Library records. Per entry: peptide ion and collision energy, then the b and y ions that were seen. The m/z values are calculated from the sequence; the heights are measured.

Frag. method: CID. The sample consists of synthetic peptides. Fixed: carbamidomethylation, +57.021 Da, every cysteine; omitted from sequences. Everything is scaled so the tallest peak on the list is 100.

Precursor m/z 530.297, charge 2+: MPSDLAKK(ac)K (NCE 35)
229.101 Th, 6 b2
258.679 Th, 1 y4^2
315.221 Th, 6 y5^2
316.133 Th, 4 b3
317.218 Th, 6 y2
372.191 Th, 7 b7^2
416.250 Th, 27 y7^2
431.159 Th, 20 b4
445.313 Th, 12 y3
457.244 Th, 7 b8^2
464.777 Th, 100 y8^2
516.350 Th, 18 y4
544.244 Th, 6 b5
615.281 Th, 9 b6
629.434 Th, 19 y5
743.376 Th, 2 b7
744.461 Th, 15 y6
831.493 Th, 31 y7
913.481 Th, 23 b8
928.546 Th, 40 y8

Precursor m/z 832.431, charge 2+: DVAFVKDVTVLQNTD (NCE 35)
286.140 Th, 2 b3
349.135 Th, 5 y3
433.208 Th, 2 b4
477.194 Th, 11 y4
532.277 Th, 4 b5
590.278 Th, 64 y5
658.366 Th, 2 b12^2
660.372 Th, 1 b6
689.346 Th, 8 y6
715.388 Th, 5 b13^2
725.383 Th, 2 y13^2
765.912 Th, 19 b14^2
774.917 Th, 2 y14^2
775.398 Th, 2 b7
790.394 Th, 13 y7
874.467 Th, 16 b8
975.515 Th, 10 b9
1004.490 Th, 3 y9
1074.583 Th, 100 b10
1132.584 Th, 5 y10
1187.667 Th, 28 b11
1231.653 Th, 3 y11
1315.726 Th, 13 b12
1429.769 Th, 2 b13

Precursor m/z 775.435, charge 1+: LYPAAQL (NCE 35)
331.198 Th, 2 y3
445.245 Th, 2 b4
499.287 Th, 100 y5
516.282 Th, 14 b5
644.340 Th, 22 b6

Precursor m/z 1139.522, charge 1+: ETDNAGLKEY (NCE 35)
439.219 Th, 27 y3
531.205 Th, 6 b5
552.303 Th, 15 y4
588.226 Th, 4 b6
609.324 Th, 21 y5
680.361 Th, 14 y6
701.310 Th, 21 b7
794.404 Th, 67 y7
829.405 Th, 17 b8
909.431 Th, 19 y8
958.448 Th, 100 b9
1010.479 Th, 18 y9